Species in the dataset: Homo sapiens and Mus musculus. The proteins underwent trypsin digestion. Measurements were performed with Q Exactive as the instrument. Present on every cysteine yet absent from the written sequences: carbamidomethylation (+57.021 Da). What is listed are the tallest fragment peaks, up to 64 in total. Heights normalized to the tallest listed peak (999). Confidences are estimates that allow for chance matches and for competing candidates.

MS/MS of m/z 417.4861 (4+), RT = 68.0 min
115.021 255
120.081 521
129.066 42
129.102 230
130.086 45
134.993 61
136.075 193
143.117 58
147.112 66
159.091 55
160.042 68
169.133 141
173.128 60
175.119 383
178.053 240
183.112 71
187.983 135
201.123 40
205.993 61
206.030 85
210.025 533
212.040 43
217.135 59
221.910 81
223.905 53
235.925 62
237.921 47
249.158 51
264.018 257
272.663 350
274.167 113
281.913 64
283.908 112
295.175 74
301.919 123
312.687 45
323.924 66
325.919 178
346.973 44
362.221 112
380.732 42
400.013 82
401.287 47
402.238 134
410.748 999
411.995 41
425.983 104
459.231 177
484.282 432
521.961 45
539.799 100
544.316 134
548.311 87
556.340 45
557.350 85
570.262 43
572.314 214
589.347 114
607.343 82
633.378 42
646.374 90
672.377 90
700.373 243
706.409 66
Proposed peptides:
* SSRAGLQFPVGRVHR [99%]
Modifications: none
Explained intensity: 46%
Cleavages seen: 7 of 14
Identified fragments: 120.081 = F immonium, 129.066 = AG internal, 175.119 = y1, 274.167 = y7+++, 312.687 = y5++, 362.221 = y6++, 402.238 = y7-NH3++, 410.748 = y7++, 459.231 = b5, 484.282 = y8++, 539.799 = y9-NH3++, 544.316 = a6, 548.311 = y9++, 572.314 = b6, 607.343 = y5-NH3, 646.374 = PVGRVH internal, 672.377 = a7, 700.373 = b7, 706.409 = y6-NH3